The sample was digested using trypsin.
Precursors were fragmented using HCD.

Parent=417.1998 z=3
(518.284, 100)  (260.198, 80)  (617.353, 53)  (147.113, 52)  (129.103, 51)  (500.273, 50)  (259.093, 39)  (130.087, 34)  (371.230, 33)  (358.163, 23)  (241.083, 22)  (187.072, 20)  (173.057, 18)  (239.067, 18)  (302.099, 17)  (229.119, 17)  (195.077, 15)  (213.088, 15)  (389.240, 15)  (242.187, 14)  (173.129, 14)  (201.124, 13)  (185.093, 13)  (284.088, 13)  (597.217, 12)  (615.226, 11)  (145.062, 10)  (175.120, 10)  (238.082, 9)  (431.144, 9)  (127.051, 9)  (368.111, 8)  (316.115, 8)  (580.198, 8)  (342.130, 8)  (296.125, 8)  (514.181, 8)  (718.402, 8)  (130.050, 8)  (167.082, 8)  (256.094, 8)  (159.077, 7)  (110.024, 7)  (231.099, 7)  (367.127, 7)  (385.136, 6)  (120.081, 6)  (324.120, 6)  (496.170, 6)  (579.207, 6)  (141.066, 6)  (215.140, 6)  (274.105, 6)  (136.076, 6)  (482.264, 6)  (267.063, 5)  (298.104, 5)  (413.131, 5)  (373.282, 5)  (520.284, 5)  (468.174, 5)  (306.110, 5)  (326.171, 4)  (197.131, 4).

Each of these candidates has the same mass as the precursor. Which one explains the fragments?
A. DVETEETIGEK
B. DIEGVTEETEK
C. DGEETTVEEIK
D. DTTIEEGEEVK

Answer C: DGEETTVEEIK.

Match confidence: 0.99
Assigned peaks:
518.284  y4
260.198  y2
617.353  y5
147.113  y1
129.103  y1-H2O
500.273  y4-H2O
259.093  int(EE)
130.087  y1-NH3
371.230  y3-H2O
358.163  int(VEE)
241.083  int(EE-H2O)
187.072  int(GE)
173.057  b2
302.099  b3
229.119  int(VE)
213.088  int(ET-H2O)
389.240  y3
242.187  y2-H2O
173.129  int(TV-CO)
201.124  int(TV)
284.088  b3-H2O
615.226  b6-H2O
145.062  a2
431.144  b4
316.115  int(GEE)
514.181  b5-H2O
718.402  y6
159.077  int(GE-CO)
231.099  int(ET)
274.105  a3
298.104  int(GEE-H2O)
413.131  b4-H2O